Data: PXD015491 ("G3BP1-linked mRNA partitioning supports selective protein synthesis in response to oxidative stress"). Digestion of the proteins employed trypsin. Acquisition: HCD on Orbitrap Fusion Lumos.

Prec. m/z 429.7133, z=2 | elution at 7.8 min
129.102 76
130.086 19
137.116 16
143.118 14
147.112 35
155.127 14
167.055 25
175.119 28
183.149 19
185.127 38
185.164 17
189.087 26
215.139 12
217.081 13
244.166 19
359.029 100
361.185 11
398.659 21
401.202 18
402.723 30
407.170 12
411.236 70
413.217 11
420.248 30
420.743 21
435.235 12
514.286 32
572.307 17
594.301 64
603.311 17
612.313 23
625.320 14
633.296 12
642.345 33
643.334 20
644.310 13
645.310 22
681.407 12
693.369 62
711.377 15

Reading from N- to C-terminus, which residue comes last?
Arginine, symbol R.

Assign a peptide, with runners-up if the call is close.
SEQLTDR[+10.0083]
Posterior probability: 98%

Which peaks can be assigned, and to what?
y1 185.127; y3 401.202; y4 514.286; y5 642.345; b2 217.081; y5-17 625.320; a2 189.087

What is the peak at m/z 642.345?
The signal at m/z 642.345 corresponds to y5, namely the last 5 residues (QLTDR), charge 1+.

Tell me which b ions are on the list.
b2.

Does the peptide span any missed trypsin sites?
No missed cleavages.

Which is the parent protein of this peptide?
Glycerol-3-phosphate dehydrogenase, mitochondrial (GPD2, P43304), residues 609 to 615.